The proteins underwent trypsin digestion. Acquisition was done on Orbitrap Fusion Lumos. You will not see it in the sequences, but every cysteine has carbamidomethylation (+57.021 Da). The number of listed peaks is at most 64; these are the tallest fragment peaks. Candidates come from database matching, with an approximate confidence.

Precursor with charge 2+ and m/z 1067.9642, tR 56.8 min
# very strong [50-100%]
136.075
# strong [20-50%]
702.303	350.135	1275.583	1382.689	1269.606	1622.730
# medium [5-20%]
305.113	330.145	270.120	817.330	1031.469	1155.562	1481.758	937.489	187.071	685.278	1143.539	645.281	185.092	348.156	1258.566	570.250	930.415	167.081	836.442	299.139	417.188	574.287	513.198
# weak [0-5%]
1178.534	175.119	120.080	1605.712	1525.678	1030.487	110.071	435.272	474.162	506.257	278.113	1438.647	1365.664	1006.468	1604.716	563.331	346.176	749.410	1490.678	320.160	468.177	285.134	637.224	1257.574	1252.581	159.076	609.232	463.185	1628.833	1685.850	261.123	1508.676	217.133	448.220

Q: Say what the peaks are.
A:
imm. H	110.071
imm. F	120.080
imm. Y	136.075
a2+	159.076
int. PS-H2O	167.081
int. PS	185.092
b2+	187.071
int. YP	261.123
y2+	270.120
int. FH	285.134
int. YPS-H2O	330.145
int. PFT	346.176
int. YPS	348.156
b3+	350.135
y3+	417.188
b4+	513.198
int. PFTLD	574.287
y5+	645.281
y6-NH3+	685.278
y6+	702.303
y7+	817.330
y8+	930.415
y9+	1031.469
y10+	1178.534
y11-H2O+	1257.574
y11-NH3+	1258.566
y11+	1275.583
y12+	1438.647
y13+	1525.678
y14-H2O+	1604.716
y14-NH3+	1605.712
y14+	1622.730

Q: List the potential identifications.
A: DAYYPSYPFTLDGPMFHN
Certainty: 0.99

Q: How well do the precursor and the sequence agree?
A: Taking 1067.9644 as the calculated m/z, the error equals -0.2 ppm.